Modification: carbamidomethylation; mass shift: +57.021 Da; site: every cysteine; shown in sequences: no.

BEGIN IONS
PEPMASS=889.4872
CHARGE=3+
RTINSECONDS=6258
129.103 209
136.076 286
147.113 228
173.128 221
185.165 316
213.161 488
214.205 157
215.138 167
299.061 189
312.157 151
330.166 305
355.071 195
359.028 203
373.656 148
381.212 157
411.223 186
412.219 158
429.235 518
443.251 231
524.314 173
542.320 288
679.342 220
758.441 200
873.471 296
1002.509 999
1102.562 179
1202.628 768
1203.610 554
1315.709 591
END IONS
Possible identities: {"VLSELPSPVTGGTILTVEDLQQELK": "90%"}
Chemical formula: C118H200N28O41; Calculated monoisotopic mass: 2665.4426 Da; Error: -1.1 ppm; Bonds covered: 9 of 24; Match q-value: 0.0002; Source protein: SUMO-activating enzyme subunit (LOC101267748, A0A3Q7FDX0); Position in protein: 499-523; Species: Solanum lycopersicum; Neutral mass: 2665.440 Da; Stretches of unproven order: V1-L2, S3-E4, P6-I14, T16-V17, L20-L24
Peaks accounted for: y1 147.113, y6 758.441, y7 873.471, y8 1002.509, y10 1202.628, y11 1315.709, b2 213.161, b4 429.235, b5 542.320, y1-H2O 129.103, b4-H2O 411.223, b5-H2O 524.314, a2 185.165, internal TI 215.138, internal LSE-H2O 312.157, internal LSE 330.166, internal PSPV 381.212, internal PVTGG 412.219, internal LSEL 443.251

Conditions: Sampled organism(s): Solanum lycopersicum. Peptides were generated by digestion with trypsin. Spectra from Q Exactive.